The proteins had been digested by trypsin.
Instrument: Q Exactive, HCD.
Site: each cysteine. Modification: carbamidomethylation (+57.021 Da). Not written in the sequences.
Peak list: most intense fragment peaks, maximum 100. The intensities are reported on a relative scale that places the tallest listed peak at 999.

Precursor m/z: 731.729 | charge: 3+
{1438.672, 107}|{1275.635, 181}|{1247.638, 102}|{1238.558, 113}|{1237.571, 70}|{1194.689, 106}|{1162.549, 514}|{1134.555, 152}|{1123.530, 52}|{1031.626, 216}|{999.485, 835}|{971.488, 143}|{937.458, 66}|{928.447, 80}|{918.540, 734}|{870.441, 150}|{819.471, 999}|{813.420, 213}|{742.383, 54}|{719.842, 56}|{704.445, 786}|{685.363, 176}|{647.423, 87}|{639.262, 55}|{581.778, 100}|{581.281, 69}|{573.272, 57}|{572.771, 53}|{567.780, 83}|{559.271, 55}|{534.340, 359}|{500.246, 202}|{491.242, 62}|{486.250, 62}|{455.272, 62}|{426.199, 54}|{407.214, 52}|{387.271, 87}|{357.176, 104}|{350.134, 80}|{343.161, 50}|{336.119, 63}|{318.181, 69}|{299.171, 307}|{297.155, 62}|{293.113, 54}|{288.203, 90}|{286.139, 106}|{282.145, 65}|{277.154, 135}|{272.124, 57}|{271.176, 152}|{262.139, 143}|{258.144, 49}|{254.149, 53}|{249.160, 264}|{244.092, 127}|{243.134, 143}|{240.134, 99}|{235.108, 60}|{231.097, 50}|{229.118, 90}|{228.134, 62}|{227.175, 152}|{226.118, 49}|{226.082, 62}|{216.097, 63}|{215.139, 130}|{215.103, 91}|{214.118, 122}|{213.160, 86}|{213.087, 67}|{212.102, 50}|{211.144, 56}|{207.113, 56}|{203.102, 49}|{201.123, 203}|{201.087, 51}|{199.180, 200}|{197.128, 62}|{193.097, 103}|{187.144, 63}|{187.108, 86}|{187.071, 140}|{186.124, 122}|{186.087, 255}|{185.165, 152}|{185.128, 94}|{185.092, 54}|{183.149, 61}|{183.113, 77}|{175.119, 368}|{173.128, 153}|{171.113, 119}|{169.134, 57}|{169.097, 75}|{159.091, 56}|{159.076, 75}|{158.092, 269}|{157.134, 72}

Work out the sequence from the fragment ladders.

The precursor at m/z 731.729 with charge 3+ has a neutral mass of 2192.165 Da.

y ions in order from the C-terminus, measured from water plus a proton (19.018):
y1 175.119: +156.101 = R
y2 288.203: +113.084 = L/I
y3 387.271: +99.068 = V
y4 534.340: +147.069 = F
y5 647.423: +113.083 = L/I
y6 704.445: +57.022 = G
y7 819.471: +115.026 = D
y8 918.540: +99.069 = V
y9 1031.626: +113.086 = L/I
y10 1194.689: +163.063 = Y
Between the last y ion and the whole peptide (MH+): 998.48 = a gap of unknown composition

With a proton (1.007) as the starting point, the b ladder from the N-terminus reads:
b? 186.087: +185.080 = possibly A + N, or G + Q (order not shown)
b? 299.171: +113.084 = L/I
b? 455.272: +156.101 = R
b? 685.363: +230.091 = possibly E + T, or M + V (order not shown)
b? 813.420: +128.057 = Q
b? 870.441: +57.021 = G
b? 999.485: +129.044 = E
b? 1162.549: +163.064 = Y
b? 1275.635: +113.086 = L/I

The steps fix {185.080}LR{230.091}QGEYLVDGLFVLR, where a mass stands for residues that they leave open. L stands for leucine or isoleucine, which have the same mass.

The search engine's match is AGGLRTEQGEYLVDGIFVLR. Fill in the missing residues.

The gap of 185.080 is AGG, calculated 185.080.
The gap of 230.091 is TE, calculated 230.090.
Its calculated mass is 2192.159 Da, and the precursor gives 2192.165.

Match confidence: 0.99
Fragment annotation:
mz,ion
175.119,y_1
288.203,y_2
387.271,y_3
534.340,y_4
647.423,y_5
704.445,y_6
819.471,y_7
918.540,y_8
1031.626,y_9
1194.689,y_10
186.087,b_3
299.171,b_4
455.272,b_5
685.363,b_7
813.420,b_8
407.214,b_8^2
870.441,b_9
999.485,b_10
500.246,b_10^2
1162.549,b_11
581.778,b_11^2
1275.635,b_12
271.176,y_2-17
491.242,b_10-18^2
572.771,b_11-18^2
158.092,a_3
971.488,a_10
1134.555,a_11
1247.638,a_12
159.076,int(GE-28)
171.113,int(GL)
185.165,int(LV-28)
187.071,int(GE)
187.108,int(VD-28)
203.102,int(TE-28)
213.087,int(TE-18)
213.160,int(LV)
215.103,int(VD)
228.134,int(GGL)
231.097,int(TE)
249.160,int(YL-28)
272.124,int(VDG)
277.154,int(YL)
286.139,int(DGI)
293.113,int(EY)
318.181,int(GIF)
350.134,int(GEY)
573.272,b_11-18^2 iso1